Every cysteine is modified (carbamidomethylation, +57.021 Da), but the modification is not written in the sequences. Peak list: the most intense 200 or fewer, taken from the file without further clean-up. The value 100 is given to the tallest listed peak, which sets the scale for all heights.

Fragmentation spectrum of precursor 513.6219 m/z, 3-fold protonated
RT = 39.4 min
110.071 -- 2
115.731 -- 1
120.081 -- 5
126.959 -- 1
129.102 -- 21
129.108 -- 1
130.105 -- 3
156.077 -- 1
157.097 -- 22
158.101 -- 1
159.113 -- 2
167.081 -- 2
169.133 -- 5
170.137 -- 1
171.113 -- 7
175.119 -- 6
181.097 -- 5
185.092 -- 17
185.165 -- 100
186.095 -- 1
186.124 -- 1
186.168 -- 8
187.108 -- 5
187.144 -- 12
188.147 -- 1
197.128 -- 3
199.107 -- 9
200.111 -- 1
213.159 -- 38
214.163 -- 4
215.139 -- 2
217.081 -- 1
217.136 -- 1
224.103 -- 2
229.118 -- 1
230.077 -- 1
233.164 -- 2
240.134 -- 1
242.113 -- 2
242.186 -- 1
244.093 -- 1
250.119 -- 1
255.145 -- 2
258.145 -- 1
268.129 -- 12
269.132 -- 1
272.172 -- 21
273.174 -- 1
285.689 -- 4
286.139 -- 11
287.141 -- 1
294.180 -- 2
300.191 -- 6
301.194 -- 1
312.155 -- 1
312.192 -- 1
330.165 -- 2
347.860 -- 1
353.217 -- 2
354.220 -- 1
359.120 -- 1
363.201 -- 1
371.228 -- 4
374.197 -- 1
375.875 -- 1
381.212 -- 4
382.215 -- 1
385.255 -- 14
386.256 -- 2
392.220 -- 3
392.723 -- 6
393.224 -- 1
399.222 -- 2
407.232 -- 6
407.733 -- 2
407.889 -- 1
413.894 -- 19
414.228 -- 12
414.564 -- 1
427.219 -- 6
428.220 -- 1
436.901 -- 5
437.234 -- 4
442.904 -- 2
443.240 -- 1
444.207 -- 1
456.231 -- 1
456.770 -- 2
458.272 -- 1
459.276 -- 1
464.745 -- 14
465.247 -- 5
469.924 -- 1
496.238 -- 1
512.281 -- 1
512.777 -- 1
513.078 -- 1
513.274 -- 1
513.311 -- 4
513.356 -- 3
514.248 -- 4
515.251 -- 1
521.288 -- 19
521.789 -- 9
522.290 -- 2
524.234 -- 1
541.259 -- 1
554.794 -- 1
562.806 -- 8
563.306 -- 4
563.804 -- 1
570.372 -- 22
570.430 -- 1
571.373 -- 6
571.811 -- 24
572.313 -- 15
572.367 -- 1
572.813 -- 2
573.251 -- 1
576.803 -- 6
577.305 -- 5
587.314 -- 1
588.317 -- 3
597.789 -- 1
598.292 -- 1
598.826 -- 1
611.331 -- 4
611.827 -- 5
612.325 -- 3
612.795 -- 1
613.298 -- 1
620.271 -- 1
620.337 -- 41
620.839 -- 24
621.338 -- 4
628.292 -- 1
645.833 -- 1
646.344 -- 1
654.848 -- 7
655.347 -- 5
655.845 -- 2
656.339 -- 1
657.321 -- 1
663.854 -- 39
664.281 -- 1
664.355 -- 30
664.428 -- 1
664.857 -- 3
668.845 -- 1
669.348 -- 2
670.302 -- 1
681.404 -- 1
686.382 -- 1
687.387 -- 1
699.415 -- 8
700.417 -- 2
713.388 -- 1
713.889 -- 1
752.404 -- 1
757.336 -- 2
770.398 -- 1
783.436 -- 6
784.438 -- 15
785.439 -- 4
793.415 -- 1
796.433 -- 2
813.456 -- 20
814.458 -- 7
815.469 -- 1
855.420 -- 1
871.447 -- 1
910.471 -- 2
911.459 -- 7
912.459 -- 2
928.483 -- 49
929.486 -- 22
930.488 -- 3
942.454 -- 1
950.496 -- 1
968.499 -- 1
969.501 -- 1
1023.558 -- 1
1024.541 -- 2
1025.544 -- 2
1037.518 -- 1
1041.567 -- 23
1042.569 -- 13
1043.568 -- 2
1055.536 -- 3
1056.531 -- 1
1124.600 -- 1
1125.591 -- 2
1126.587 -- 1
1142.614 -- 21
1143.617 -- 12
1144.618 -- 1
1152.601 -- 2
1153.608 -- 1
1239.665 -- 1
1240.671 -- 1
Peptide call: LVSPTIDNEGKLPR
Probability correct: 0.99
Calculated mass: 1537.8464 Da
Explained intensity: 83%
Bonds covered: 12 of 13
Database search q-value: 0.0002
Precursor neutral mass: 1537.844 Da
Order taken from the database: G10-K11
Identified fragments: y1 175.119, y2 272.172, y3 385.255, y5 570.372, y5++ 285.689, y6 699.415, y7 813.456, y7++ 407.232, y8 928.483, y8++ 464.745, y9 1041.567, y9++ 521.288, y10 1142.614, y10++ 571.811, y11 1239.665, y11++ 620.337, y11+++ 413.894, y12++ 663.854, y12+++ 442.904, y13++ 713.388, b2 213.159, b3 300.191, y2-NH3 255.145, y6-H2O 681.404, y7-NH3 796.433, y8-H2O 910.471, y8-NH3 911.459, y8-NH3++ 456.231, y9-H2O 1023.558, y9-NH3 1024.541, y10-H2O 1124.600, y10-NH3 1125.591, y10-H2O++ 562.806, y11-H2O++ 611.331, y11-NH3++ 611.827, y12-H2O++ 654.848, a2 185.165, int. SP-CO 157.097, int. VS-CO 159.113, int. SP-H2O 167.081, int. PT-CO 171.113, int. PT-H2O 181.097, int. SP 185.092, int. GK 186.124, int. VS 187.108, int. TI-CO 187.144, int. TI-H2O 197.128, int. PT 199.107, int. TI 215.139, int. ID 229.118, int. DN 230.077, int. KL 242.186, int. NE 244.093, int. SPT-H2O 268.129, int. SPT 286.139, int. PTI-H2O 294.180, int. TID-H2O 312.155, int. PTI 312.192, int. TID 330.165, int. DNE 359.120, int. SPTI 399.222, int. PTID 427.219, int. TIDN 444.207, int. PTIDN 541.259, int. PTIDNE 670.302, int. SP-CO isotope 158.101, int. SP isotope 186.095, a2 isotope 186.168, int. TI-CO isotope 188.147, int. PT isotope 200.111, b2 isotope 214.163, int. SPT-H2O isotope 269.132, y2 isotope 273.174, int. SPT isotope 287.141, b3 isotope 301.194, y3 isotope 386.256, y7++ isotope 407.733, y11+++ isotope 414.228, y11+++ 2nd isotope 414.564, int. PTID isotope 428.220, y12+++ isotope 443.240, y8++ isotope 465.247, y9++ isotope 521.789, y9++ 2nd isotope 522.290, y10-H2O++ isotope 563.306, y10-H2O++ 2nd isotope 563.804, y5 isotope 571.373, y10++ isotope 572.313, y10++ 2nd isotope 572.813, y11-NH3++ isotope 612.325, y11++ isotope 620.839, y11++ 2nd isotope 621.338, y12-H2O++ isotope 655.347, y12-H2O++ 2nd isotope 655.845, y12++ isotope 664.355, y12++ 2nd isotope 664.857, y6 isotope 700.417, y13++ isotope 713.889, y7 isotope 814.458, y8-NH3 isotope 912.459, y8 isotope 929.486, y8 2nd isotope 930.488, y9-NH3 isotope 1025.544, y9 isotope 1042.569, y9 2nd isotope 1043.568, y10-NH3 isotope 1126.587, y10 isotope 1143.617, y10 2nd isotope 1144.618, y11 isotope 1240.671

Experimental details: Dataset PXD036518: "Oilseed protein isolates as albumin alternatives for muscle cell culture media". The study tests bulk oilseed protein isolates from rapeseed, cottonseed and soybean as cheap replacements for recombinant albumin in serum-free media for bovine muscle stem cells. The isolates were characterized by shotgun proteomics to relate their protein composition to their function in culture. Sample details: organism: Brassica napus; material: rapeseed protein isolate; extract: alkaline extraction, acid precipitation, soluble at pH 7.2, ultrafiltration 3 kDa. Enzyme: trypsin. Run on Orbitrap Exploris 480, fragmented with HCD.